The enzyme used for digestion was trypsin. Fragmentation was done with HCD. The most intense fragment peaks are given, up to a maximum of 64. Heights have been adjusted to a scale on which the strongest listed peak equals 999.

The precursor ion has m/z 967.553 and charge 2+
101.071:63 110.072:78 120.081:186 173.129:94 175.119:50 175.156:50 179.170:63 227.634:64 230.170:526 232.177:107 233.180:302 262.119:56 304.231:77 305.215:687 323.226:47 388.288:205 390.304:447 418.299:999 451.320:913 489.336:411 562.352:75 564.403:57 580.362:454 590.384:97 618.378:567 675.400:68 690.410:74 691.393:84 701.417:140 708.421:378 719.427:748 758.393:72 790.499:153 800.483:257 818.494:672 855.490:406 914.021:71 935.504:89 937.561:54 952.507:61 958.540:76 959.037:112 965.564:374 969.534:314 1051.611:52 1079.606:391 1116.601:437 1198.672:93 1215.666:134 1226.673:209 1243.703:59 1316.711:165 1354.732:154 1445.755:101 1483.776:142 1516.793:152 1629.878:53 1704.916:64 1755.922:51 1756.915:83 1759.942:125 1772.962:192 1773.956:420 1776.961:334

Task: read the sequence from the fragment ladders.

The precursor m/z of 967.553 at charge 2+ translates to a neutral mass of 1933.091 Da.

y series, C-terminal residue first, counted from water plus a proton (19.018):
y1 451.320: +432.302 = K(+304.21)
y2 580.362: +129.042 = E
y3 708.421: +128.059 = Q
y4 855.490: +147.069 = F
y5 969.534: +114.044 = N
y6 1116.601: +147.067 = F
y7 1215.666: +99.065 = V
y8 1316.711: +101.045 = T
y9 1445.755: +129.044 = E
y10 1516.793: +71.038 = A
Last y ion to whole peptide (MH+): 417.31 = L/I with the terminal +304.21

b series | from N-terminus | start H+ (1.007):
b1 418.299: +417.292 = L/I with the terminal +304.21
b2 489.336: +71.037 = A
b3 618.378: +129.042 = E
b4 719.427: +101.049 = T
b5 818.494: +99.067 = V
b6 965.564: +147.070 = F
b7 1079.606: +114.042 = N
b8 1226.673: +147.067 = F
b9 1354.732: +128.059 = Q
b10 1483.776: +129.044 = E
Last b ion to MH+ minus water: 432.31 = K(+304.21)

Answer: the peptide is [+304.2071]-LAETVFNFQEK[+304.2071], with calculated mass 1933.081 Da. Caveat: nothing in these steps tells L from I.

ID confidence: 99%
Assigned peaks: 451.320 y1 | 580.362 y2 | 708.421 y3 | 855.490 y4 | 969.534 y5 | 1116.601 y6 | 1215.666 y7 | 1316.711 y8 | 1445.755 y9 | 1516.793 y10 | 418.299 b1 | 489.336 b2 | 618.378 b3 | 719.427 b4 | 818.494 b5 | 965.564 b6 | 1079.606 b7 | 1226.673 b8 | 1354.732 b9 | 1483.776 b10 | 562.352 y2-18 | 690.410 y3-18 | 691.393 y3-17 | 952.507 y5-17 | 701.417 b4-18 | 800.483 b5-18 | 390.304 a1 | 590.384 a3 | 790.499 a5 | 1051.611 a7 | 1198.672 a8 | 958.540 precursor-18^2 | 959.037 precursor-17^2 | 262.119 int(FN) | 101.071 Q immonium | 120.081 F immonium | 305.215 intact tag